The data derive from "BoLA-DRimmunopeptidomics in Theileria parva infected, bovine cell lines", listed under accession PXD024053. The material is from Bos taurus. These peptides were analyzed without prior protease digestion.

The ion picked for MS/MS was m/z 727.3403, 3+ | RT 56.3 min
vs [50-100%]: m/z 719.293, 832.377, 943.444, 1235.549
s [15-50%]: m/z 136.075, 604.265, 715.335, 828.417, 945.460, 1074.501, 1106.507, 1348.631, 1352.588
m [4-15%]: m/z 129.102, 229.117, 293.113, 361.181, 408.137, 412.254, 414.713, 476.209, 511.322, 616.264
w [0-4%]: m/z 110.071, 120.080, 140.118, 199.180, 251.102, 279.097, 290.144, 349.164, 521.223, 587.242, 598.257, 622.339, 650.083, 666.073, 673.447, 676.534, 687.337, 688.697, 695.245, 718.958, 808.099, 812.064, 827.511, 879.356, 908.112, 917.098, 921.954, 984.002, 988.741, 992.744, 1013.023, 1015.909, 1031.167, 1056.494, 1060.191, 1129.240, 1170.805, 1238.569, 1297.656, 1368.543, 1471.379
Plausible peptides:
- RAEDGSVIDYELIDQDARD: confident, 99%
Molecular formula: C90H142N26O37; Calculated monoisotopic mass: 2179.0029 Da; Explained intensity: 83%; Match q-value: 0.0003; Order taken from the database: R1-S6, R18-D19
Matched peaks: 136.075 immonium Y, 229.117 ID internal, 251.102 DY-CO internal, 279.097 DY internal, 290.144 y2, 293.113 YE internal, 349.164 b7-H2O++, 361.181 y3, 408.137 DYE internal, 414.713 b8++, 476.209 y4, 521.223 IDYE internal, 587.242 y5-NH3, 598.257 b6-H2O, 604.265 y5, 616.264 b6, 687.337 a7, 715.335 b7, 719.293 y6, 828.417 b8, 832.377 y7, 943.444 b9, 945.460 y8, 1056.494 y9-H2O, 1074.501 y9, 1106.507 b10, 1235.549 b11, 1348.631 b12, 1352.588 y11